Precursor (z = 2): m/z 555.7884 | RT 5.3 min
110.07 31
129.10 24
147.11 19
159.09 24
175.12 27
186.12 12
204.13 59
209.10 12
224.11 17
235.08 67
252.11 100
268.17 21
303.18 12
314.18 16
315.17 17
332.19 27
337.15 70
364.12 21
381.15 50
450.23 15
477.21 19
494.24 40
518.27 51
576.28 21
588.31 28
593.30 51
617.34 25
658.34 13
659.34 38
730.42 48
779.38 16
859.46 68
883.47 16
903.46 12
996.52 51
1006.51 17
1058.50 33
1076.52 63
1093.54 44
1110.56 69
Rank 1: NHELVWQGK
Confidence in the match: 99%
Alternative assignments: none in contention
Modifications: none | Elemental formula: C50H75N15O14 | Calculated mass: 1109.5618 Da | Explained intensity: 68% | Cleavages seen: 8 of 8 | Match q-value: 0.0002 | Measured neutral mass: 1109.562 Da
Peaks accounted for:
110.07 31 imm(H)
129.10 24 y1-18
147.11 19 y1
159.09 24 imm(W)
175.12 27 ?
186.12 12 y2-18
204.13 59 y2
209.10 12 ?
224.11 17 a2
235.08 67 b2-17
252.11 100 b2
268.17 21 ?
303.18 12 ?
314.18 16 y3-18
315.17 17 ?
332.19 27 y3
337.15 70 ?
364.12 21 b3-17
381.15 50 b3
450.23 15 ?
477.21 19 b4-17
494.24 40 b4
518.27 51 y4
576.28 21 b5-17
588.31 28 ?
593.30 51 b5
617.34 25 y5
658.34 13 ?
659.34 38 ?
730.42 48 y6
779.38 16 b6
859.46 68 y7
883.47 16 ?
903.46 12 ?
996.52 51 y8
1006.51 17 ?
1058.50 33 ?
1076.52 63 ?
1093.54 44 ?
1110.56 69 parent

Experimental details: The sample: material: cells. Proteolytic enzyme: trypsin. Instrument of acquisition: Orbitrap Fusion Lumos.